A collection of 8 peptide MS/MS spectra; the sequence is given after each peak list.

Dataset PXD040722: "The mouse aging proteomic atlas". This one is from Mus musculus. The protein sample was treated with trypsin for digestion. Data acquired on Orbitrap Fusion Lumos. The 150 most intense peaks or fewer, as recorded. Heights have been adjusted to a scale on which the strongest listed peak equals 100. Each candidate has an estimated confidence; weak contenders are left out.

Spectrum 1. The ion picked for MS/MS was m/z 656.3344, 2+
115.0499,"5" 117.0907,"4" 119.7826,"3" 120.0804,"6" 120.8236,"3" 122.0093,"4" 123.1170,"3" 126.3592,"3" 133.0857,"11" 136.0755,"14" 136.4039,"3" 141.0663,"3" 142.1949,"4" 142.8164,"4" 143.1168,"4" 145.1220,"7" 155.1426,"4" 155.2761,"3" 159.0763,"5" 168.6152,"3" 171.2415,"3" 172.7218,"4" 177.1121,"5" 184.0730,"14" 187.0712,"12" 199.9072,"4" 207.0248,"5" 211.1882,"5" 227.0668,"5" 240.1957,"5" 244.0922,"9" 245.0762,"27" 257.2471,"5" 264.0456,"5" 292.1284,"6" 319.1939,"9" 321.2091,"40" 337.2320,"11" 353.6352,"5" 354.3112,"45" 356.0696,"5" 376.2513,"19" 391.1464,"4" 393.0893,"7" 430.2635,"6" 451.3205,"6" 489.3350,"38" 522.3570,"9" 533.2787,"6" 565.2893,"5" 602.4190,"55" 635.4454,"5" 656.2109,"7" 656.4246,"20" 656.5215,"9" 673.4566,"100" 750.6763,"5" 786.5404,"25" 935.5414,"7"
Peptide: [+304.2071]-ALLALC[+45.9877]GGED - 90%
Protein's organism: Mus musculus
Annotated peaks:
ion	m/z
b4	673.46
b3	602.42
b2	489.34
y2-H2O	245.08
b5	786.54
b1	376.25
internal-GE	187.07
internal-GGE	244.09
b6	935.54
internal-C[+45.9877]GGE	393.09
internal-GE-CO	159.08
internal-C[+45.9877]G	207.02
internal-C[+45.9877]GG	264.05
internal-GG	115.05
internal-ALC[+45.9877]G	391.15

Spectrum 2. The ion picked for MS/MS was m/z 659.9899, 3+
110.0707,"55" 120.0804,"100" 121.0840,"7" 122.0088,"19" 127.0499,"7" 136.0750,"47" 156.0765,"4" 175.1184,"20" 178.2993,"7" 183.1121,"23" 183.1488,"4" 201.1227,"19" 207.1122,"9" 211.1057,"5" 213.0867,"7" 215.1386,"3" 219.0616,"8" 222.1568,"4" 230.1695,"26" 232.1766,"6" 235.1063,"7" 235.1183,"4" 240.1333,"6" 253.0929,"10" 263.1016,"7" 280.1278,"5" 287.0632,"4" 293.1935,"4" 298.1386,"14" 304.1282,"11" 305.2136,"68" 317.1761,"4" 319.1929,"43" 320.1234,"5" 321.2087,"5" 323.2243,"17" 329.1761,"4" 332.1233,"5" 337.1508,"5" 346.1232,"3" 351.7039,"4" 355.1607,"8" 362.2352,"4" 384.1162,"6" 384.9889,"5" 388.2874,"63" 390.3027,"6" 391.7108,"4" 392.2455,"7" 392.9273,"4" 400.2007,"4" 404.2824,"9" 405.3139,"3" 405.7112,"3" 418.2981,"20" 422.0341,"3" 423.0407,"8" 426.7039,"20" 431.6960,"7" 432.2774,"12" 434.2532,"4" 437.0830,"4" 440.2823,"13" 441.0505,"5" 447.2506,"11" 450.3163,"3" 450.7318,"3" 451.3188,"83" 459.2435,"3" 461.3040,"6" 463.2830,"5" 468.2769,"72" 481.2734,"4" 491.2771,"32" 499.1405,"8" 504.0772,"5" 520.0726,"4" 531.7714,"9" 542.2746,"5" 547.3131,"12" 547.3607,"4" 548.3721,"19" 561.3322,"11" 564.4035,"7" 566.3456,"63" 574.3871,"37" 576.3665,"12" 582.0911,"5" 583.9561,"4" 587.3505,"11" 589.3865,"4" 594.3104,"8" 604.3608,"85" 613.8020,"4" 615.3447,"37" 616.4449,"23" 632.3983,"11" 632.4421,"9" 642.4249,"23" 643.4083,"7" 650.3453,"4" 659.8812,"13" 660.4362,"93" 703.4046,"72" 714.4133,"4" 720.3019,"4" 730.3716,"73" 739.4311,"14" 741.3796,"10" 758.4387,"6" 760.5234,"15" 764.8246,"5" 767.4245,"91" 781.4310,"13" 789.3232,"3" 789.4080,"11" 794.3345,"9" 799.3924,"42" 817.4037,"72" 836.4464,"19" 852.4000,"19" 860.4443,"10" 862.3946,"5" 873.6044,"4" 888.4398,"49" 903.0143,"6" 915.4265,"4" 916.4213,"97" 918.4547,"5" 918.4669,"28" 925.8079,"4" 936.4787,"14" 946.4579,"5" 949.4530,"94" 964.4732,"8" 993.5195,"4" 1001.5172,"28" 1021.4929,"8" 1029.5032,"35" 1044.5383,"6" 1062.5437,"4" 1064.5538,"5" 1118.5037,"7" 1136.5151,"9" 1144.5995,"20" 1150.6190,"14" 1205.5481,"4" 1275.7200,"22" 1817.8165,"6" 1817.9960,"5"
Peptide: [+304.2071]-GELYC[+45.9877]LPC[+45.9877]HDK[+304.2071] - 90%
Annotated peaks:
ion	m/z
b5	916.42
y5	949.45
b4	767.42
b3	604.36
y1	451.32
y3	703.40
whole tag	305.21
y2	566.35
imm. H	110.07
imm. Y	136.08
b6	1029.50
b2	491.28
y4++	426.70
y4	852.40
a4	739.43
a3	576.37
y6++	531.77
internal-PC[+45.9877]HD	499.14
internal-PC[+45.9877]H	384.12
a2	463.28
y6	1062.54
b1	362.24

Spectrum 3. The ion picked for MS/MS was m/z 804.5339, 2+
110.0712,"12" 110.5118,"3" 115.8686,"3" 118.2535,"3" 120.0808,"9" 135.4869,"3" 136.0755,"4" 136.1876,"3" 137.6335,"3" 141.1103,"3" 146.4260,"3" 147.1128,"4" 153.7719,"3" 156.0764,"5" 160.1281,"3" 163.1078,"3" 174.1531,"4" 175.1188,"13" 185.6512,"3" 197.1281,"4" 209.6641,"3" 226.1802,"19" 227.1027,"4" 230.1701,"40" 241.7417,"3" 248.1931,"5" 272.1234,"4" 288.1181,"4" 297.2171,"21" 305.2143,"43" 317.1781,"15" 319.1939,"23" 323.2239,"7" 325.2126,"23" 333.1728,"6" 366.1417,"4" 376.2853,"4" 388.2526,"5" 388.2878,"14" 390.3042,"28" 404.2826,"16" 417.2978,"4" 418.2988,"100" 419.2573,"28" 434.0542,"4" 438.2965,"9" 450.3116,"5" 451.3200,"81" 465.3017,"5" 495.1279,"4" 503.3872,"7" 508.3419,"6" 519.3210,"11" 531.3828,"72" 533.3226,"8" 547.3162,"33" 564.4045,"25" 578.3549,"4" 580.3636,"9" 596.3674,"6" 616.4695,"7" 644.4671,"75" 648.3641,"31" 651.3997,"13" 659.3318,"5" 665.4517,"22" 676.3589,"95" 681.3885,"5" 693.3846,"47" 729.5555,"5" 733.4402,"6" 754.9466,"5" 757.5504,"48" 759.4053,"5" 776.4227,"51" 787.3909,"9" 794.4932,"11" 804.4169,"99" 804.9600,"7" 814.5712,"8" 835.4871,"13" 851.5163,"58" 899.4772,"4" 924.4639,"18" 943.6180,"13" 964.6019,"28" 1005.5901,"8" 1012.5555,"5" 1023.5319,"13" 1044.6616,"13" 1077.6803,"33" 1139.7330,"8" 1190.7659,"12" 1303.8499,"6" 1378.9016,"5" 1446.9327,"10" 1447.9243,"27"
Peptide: [TMTpro]-LILIGETIK[TMTpro] - 99%
Formula: C63[13C]14H136N12[15N]4O19
Order taken from the database: none
Annotated peaks:
ion	m/z
b1	418.30
y1	451.32
b3	644.47
b2	531.38
y5	851.52
b4	757.55
whole tag	305.21
y7	1077.68
a1	390.30
y6	964.60
y2	564.40
y3	665.45
b6	943.62
b7	1044.66
y8	1190.77
y4	794.49
b5	814.57
b8-H2O	1139.73
a3	616.47
a2	503.39
a4	729.56
internal-GET	288.12

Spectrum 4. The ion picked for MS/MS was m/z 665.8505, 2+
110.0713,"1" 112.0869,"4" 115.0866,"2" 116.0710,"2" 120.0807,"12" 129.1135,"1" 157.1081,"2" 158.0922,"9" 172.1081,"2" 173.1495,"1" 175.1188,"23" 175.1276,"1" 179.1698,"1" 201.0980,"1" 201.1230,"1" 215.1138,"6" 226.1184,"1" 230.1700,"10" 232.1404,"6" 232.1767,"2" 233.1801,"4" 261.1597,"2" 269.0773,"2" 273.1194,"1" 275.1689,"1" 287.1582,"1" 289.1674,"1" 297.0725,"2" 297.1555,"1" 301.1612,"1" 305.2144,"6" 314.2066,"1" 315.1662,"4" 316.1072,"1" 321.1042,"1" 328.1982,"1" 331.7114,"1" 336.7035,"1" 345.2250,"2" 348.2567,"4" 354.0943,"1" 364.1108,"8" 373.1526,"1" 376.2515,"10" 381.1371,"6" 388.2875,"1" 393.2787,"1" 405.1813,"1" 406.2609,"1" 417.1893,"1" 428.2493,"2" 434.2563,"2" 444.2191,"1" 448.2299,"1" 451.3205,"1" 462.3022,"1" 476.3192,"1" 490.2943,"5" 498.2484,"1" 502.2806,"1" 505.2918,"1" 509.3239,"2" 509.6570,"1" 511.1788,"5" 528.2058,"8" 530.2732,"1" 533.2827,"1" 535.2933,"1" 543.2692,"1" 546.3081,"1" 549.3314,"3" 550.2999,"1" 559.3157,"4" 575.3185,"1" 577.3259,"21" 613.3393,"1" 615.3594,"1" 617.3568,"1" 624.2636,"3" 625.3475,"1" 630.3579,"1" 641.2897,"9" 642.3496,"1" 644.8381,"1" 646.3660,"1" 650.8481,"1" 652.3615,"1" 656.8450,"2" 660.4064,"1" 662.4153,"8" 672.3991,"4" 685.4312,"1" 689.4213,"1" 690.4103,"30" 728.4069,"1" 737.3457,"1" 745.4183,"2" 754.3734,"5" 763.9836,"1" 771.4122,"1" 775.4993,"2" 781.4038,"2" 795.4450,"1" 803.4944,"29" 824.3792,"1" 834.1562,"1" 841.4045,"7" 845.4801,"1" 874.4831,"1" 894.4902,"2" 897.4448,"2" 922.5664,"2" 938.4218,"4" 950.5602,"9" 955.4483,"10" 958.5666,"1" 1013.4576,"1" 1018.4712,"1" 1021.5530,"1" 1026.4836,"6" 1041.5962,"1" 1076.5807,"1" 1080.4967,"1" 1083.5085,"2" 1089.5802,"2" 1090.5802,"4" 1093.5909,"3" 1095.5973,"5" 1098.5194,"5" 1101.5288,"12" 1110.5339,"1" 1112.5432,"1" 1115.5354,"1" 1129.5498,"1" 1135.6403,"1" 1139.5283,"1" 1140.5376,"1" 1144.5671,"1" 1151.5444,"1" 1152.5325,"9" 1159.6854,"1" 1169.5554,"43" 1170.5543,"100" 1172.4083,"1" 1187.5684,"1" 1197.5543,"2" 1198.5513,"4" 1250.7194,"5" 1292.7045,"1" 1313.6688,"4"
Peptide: [+304.2071]-ANSILFC[+45.9877]GR - 90%
Protein's organism: Mus musculus
Annotated peaks:
ion	m/z
b4	690.41
b5	803.49
y1	175.12
b3	577.33
imm. F	120.08
b1	376.25
y8	955.45
y5	641.29
y1-NH3	158.09
b6	950.56
y3-NH3	364.11
a4	662.42
y4	528.21
y7	841.40
y3	381.14
y2	232.14
y2-NH3	215.11
whole tag	305.21
b2	490.29
y4-NH3	511.18
y6	754.37
y8-NH3	938.42
b4-H2O	672.40
b3-H2O	559.32
a1	348.26
imm. R-NH3	112.09
internal-NSI	315.17
a3	549.33
y5-NH3	624.26
internal-LF	261.16
a6	922.57
internal-NSIL	428.25
precursor-H2O++	656.85
a5	775.50
internal-FC[+45.9877]	297.07
y1-H2O	157.11
internal-FC[+45.9877]-CO	269.08
internal-SIL	314.21
internal-NSI-H2O	297.16
imm. R	129.11
y7-NH3	824.38
internal-FC[+45.9877]G	354.09
y6-NH3	737.35
internal-SI	201.12
a2	462.30

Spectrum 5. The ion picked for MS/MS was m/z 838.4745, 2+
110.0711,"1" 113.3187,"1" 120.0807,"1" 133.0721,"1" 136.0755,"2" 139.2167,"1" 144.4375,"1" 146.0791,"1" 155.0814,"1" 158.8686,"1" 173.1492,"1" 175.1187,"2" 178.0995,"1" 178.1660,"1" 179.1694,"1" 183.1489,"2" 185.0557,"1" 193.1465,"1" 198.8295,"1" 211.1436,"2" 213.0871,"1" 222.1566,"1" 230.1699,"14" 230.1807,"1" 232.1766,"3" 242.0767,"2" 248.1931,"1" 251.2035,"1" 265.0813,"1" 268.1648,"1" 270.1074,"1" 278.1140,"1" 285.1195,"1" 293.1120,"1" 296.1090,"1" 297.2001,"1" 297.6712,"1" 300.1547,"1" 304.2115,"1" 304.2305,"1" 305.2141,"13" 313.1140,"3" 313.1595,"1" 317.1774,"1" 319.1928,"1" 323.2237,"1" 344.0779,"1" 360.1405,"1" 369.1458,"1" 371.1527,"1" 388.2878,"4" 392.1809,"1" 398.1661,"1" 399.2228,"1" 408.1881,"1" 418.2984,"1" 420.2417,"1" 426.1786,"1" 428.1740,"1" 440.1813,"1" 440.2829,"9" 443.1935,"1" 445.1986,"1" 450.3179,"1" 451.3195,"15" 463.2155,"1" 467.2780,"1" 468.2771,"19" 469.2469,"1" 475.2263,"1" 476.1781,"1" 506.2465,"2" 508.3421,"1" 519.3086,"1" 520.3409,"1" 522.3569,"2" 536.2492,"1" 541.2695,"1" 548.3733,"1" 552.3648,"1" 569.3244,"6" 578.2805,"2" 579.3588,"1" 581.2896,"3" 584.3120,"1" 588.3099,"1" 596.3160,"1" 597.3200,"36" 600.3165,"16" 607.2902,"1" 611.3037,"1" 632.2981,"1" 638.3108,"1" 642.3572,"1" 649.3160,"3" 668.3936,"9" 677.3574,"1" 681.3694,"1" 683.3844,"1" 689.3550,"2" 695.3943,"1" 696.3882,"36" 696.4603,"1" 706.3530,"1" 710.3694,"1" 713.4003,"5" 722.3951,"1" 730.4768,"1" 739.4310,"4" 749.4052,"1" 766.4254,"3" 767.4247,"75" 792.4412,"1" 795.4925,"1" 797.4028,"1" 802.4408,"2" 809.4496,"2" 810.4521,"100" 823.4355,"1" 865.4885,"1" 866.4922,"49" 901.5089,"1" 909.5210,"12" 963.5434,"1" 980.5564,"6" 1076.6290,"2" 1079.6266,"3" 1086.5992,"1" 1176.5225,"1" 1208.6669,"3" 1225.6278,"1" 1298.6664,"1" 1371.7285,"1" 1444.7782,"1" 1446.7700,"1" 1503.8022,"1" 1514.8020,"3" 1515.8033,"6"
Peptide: [+304.2071]-YEVAVPLC[+45.9877]K[+304.2071] - 90%
Annotated peaks:
ion	m/z
y4	810.45
b4	767.42
b5	866.49
b3	696.39
b2	597.32
b1	468.28
y2	600.32
y1	451.32
whole tag	305.21
y5	909.52
a3	668.39
a1	440.28
y6	980.56
a2	569.32
y3	713.40
a4	739.43
y8	1208.67
y7	1079.63
b7	1076.63
internal-PL	211.14
imm. Y	136.08
internal-PL-CO	183.15
internal-EVA	300.15
y3-H2O	695.39
b6	963.54
y4-H2O	792.44
internal-PLC[+45.9877]	360.14
b8	1225.63
internal-EVAV	399.22
internal-AVP	268.16

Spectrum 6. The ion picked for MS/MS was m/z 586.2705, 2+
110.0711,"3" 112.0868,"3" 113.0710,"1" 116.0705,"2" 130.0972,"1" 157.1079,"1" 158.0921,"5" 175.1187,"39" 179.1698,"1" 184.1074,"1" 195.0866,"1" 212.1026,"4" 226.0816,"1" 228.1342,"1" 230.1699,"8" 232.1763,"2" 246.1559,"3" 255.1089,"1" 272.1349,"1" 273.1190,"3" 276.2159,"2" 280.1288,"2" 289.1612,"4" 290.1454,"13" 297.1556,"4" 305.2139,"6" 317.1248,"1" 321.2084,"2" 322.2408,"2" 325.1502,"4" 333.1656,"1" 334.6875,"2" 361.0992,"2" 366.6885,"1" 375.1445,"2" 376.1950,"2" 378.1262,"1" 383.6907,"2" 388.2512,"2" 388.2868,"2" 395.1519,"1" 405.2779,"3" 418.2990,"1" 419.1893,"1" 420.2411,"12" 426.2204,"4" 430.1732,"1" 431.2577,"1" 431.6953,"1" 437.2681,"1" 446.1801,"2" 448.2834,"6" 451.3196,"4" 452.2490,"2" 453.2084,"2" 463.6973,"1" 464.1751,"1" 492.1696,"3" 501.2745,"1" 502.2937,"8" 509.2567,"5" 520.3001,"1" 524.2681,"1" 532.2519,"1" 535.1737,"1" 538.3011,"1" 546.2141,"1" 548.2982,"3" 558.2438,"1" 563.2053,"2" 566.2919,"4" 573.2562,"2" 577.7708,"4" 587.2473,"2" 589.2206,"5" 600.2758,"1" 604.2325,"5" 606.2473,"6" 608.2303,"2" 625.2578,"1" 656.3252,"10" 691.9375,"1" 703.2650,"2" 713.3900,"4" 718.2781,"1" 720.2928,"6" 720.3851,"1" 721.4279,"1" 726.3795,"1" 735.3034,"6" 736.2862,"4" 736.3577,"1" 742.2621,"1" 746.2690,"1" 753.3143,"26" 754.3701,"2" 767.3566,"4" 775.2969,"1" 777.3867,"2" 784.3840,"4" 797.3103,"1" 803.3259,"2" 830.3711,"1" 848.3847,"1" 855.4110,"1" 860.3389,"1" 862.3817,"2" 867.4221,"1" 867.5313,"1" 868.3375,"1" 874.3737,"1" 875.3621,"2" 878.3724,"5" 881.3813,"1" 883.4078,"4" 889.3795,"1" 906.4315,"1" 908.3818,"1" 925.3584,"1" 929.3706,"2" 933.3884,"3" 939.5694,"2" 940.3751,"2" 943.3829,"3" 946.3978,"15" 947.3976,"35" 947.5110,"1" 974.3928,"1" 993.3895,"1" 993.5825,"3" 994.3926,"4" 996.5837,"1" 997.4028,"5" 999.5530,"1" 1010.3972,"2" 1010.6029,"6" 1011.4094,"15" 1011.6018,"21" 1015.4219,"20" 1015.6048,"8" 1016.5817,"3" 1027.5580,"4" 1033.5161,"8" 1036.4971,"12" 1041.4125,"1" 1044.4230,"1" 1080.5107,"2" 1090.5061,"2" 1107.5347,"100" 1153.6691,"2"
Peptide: [+304.2071]-M[+15.9949]NPNC[+45.9877]AR - 90%
Protein's organism: Mus musculus
Annotated peaks:
ion	m/z
y1	175.12
b2-CH4SO	502.29
y5	606.25
whole tag	305.21
y6	720.29
y5-NH3	589.22
y1-NH3	158.09
b2	566.29
b4-CH4SO	713.39
imm. R-NH3	112.09
y4-NH3	492.17
y2	246.16
b4	777.39
y6-NH3	703.27
b5-CH4SO	862.38
b1	452.25
y3-NH3	378.13
y1-H2O	157.11
y3	395.15
b5-H2O	908.38
a2	538.30

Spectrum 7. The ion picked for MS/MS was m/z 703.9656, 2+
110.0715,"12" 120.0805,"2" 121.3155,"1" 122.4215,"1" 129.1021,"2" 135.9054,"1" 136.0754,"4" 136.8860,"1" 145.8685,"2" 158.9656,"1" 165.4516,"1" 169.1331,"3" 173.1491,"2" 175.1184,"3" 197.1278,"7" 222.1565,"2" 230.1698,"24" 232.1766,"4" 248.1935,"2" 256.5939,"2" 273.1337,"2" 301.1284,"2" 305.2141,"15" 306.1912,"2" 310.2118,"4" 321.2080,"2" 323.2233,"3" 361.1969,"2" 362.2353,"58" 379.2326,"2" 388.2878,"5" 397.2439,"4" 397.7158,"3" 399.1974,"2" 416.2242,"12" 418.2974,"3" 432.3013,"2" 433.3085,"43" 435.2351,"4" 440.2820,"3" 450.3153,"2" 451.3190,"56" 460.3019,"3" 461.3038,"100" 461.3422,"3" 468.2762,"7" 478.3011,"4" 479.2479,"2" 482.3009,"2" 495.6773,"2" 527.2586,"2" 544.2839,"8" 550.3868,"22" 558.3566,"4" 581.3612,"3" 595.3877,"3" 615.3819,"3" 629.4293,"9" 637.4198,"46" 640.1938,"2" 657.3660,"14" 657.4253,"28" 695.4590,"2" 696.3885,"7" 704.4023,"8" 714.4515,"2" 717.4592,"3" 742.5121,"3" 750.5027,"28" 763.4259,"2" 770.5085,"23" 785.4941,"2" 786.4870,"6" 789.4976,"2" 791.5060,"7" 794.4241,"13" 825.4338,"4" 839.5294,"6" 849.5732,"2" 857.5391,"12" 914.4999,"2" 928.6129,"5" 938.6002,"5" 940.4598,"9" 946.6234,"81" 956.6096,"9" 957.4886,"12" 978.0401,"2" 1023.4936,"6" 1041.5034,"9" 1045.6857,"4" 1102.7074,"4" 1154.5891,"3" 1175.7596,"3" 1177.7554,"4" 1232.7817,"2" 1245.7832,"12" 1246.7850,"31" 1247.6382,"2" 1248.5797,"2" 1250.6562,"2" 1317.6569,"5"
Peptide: [TMTpro]-GVPVISVK[TMTpro] - 99%
Formula: C53[13C]14H117N11[15N]4O16
Protein's organism: Mus musculus
Order taken from the database: none
Annotated peaks:
ion	m/z
b2	461.30
y6	946.62
b1	362.24
y1	451.32
y3	637.42
a2	433.31
b4	657.43
y4	750.50
b5	770.51
y2	550.39
whole tag	305.21
b6	857.54
b7	956.61
a4	629.43
internal-VP	197.13
b6-H2O	839.53
b7-H2O	938.60
y6-H2O	928.61
b3	558.36
internal-PVI	310.21
y7	1045.69
internal-PVIS	397.24
a5	742.51
internal-VP-CO	169.13
y5	849.57

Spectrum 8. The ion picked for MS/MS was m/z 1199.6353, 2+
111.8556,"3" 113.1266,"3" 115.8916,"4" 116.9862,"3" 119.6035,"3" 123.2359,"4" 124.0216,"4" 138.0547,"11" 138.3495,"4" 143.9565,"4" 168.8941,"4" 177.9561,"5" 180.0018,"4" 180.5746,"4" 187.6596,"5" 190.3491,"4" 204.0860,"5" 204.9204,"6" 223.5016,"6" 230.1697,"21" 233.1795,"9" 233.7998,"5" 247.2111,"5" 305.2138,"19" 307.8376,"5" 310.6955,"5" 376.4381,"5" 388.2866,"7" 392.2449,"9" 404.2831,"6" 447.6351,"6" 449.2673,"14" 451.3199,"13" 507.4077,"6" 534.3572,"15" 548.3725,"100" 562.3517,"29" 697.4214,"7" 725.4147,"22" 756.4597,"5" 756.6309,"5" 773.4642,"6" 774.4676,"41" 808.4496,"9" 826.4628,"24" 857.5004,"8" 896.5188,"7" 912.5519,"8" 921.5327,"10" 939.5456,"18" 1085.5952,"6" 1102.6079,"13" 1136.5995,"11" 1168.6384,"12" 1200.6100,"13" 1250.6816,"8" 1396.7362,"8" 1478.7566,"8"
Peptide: [TMTpro]-SGIYTIYFNNM[Oxidation]PEPK[TMTpro] - 99%
Formula: C98[13C]14H170N20[15N]4O31S
Order taken from the database: F8-M11, P12-E13
Annotated peaks:
ion	m/z
y2	548.37
y4	774.47
b3	562.35
b5	826.46
b4	725.41
whole tag	305.21
b6	939.55
a3	534.36
b2	449.27
b7	1102.61
y1	451.32
b6-H2O	921.53
b5-H2O	808.45
b1	392.24
y5-CH4SO	857.50
a4	697.42
y7-CH4SO	1085.60
y4-H2O	756.46